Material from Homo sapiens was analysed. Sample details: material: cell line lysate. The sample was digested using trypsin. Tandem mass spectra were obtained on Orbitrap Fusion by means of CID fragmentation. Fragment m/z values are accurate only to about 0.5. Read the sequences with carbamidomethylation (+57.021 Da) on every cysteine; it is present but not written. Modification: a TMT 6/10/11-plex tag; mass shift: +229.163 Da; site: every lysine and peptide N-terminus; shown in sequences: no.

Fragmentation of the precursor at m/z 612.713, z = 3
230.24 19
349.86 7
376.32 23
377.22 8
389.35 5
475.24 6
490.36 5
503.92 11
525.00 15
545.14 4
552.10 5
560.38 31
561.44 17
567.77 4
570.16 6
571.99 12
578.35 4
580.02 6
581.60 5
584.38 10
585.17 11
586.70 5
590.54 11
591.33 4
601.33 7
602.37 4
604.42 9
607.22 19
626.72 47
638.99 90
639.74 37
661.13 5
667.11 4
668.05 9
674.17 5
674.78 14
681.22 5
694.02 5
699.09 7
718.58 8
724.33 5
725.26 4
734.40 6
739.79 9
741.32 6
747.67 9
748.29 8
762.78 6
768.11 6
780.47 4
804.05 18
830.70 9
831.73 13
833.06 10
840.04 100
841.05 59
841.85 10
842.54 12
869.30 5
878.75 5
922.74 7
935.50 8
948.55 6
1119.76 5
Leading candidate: no confident match
Neutral mass: 1835.117 Da